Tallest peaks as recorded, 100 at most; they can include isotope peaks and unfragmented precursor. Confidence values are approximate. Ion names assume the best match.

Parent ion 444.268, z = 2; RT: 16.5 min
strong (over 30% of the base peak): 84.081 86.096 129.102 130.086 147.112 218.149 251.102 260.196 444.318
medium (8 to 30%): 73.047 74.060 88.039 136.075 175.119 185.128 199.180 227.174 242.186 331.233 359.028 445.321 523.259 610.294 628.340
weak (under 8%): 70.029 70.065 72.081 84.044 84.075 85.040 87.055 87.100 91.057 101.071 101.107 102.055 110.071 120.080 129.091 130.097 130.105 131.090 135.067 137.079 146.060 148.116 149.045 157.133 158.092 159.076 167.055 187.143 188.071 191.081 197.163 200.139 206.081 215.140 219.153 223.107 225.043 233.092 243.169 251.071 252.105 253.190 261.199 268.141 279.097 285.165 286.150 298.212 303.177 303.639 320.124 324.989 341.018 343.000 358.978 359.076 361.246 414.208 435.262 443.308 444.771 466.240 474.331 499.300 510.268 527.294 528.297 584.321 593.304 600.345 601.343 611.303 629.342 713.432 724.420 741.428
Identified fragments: 86.096 [L/I immonium] | 147.112 [y(1)] | 129.102 [y(1)-18] | 130.086 [y(1)-17] | 84.081 [K-17 immonium] | 260.196 [y(2)] | 628.340 [b(5)] | 74.060 [T immonium] | 242.186 [y(2)-18] | 713.432 [a(6)] | 527.294 [b(4)] | 101.071 [a(1)] | 741.428 [b(6)] | 148.116 [y(1) M+1] | 261.199 [y(2) M+1] | 101.107 [K immonium] | 84.044 [E-18 immonium] | 414.208 [b(3)] | 629.342 [b(5) M+1] | 361.246 [y(3)] | 268.141 [b(2)-17] | 87.100 [L/I immonium M+1] | 499.300 [a(4)] | 600.345 [a(5)] | 243.169 [y(2)-17] | 130.105 [y(1)-18 M+1] | 131.090 [y(1)-17 M+1] | 474.331 [y(4)] | 510.268 [b(4)-17] | 528.297 [b(4) M+1] | 285.165 [b(2)] | 102.055 [E immonium] | 435.262 [p-18^2]
Rank 1: QREITLK - 95%
Molecular formula: C38H70N12O12; Monoisotopic mass: 886.5236 Da; Matched intensity: 46%; Backbone bonds with an ion: 5 of 6; Order not fixed by the main ion series: Q1-R2

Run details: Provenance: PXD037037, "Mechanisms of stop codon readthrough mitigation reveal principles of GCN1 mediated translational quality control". Species in the dataset: Caenorhabditis elegans and Homo sapiens. Digested with trypsin. Spectra were acquired by HCD fragmentation; the instrument was Q Exactive HF.